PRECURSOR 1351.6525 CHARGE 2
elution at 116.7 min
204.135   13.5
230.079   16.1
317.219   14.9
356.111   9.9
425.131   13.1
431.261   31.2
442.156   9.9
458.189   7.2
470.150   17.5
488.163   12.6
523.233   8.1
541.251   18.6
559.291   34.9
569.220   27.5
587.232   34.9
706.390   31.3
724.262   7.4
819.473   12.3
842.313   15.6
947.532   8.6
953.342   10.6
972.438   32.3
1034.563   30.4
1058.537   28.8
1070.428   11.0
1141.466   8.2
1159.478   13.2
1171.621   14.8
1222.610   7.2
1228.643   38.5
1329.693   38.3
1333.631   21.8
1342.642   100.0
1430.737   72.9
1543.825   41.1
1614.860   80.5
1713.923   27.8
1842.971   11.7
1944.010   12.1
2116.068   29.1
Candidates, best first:
- EEDNVGDTEVALTTGHSQLFQNLGK 0.99
Modifications: none
Chemical formula: C114H180N32O44
Theoretical neutral mass: 2701.2831 Da
Bonds covered: 19 of 24
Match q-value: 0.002
Precursor neutral mass: 2701.290 Da
Order taken from the database: D3-N4, G6-D7, F20-Q21, G24-K25
Peaks accounted for:
204.14: y2
230.08: int. DN
317.22: y3
356.11: b3-H2O
431.26: y4
458.19: int. EDNV
470.15: b4-H2O
488.16: b4
569.22: b5-H2O
587.23: b5
706.39: y6
819.47: y7
842.31: b8-H2O
947.53: y8
1034.56: y9
1058.54: y20^2+
1070.43: b10-H2O
1141.47: b11-H2O
1159.48: b11
1171.62: y10
1222.61: y23^2+
1228.64: y11
1329.69: y12
1342.64: p-H2O^2+
1430.74: y13
1543.83: y14
1614.86: y15
1713.92: y16
1842.97: y17
1944.01: y18
2116.07: y20

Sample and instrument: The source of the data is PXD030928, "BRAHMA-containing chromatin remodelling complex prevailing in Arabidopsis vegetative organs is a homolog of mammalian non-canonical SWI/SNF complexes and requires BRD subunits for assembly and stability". Biological source: Arabidopsis thaliana. The sample: strain: Col-0; extract: GFP-Trap immunoprecipitate, on-bead tryptic digest. Protease for the digest: trypsin. The experiment used Orbitrap Exploris 480 as its mass spectrometer.